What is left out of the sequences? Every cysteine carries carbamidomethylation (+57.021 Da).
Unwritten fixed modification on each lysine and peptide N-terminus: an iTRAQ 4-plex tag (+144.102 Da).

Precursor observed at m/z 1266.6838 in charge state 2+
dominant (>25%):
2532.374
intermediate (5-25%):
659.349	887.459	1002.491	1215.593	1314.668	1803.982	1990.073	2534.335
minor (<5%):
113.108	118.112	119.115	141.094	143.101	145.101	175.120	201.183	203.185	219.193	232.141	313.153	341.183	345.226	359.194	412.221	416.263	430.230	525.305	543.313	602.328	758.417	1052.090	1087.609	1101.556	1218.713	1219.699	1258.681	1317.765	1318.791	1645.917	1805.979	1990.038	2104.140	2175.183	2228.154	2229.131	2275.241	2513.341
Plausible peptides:
* MGPLQGDGGPALGGADVAPRLSPVR [uncertain, 60%]
Neutral mass: 2531.353 Da
Assigned peaks:
175.120	y1
412.221	b3-18
430.230	b3
525.305	b4-18
543.313	b4
1052.090	y22(2+)
1219.699	y12-18
1990.038	y21
2532.374	parent

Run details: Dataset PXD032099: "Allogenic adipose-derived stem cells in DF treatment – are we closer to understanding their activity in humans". In terms of species, the sample is from Homo sapiens. Sample conditions: material: wound scraping; clinical group: neuropathic diabetic foot ulcer. Proteins were cut into peptides with trypsin. Tandem mass spectra were obtained on Q Exactive. Charge deconvolution was applied to those fragments whose charge was readable.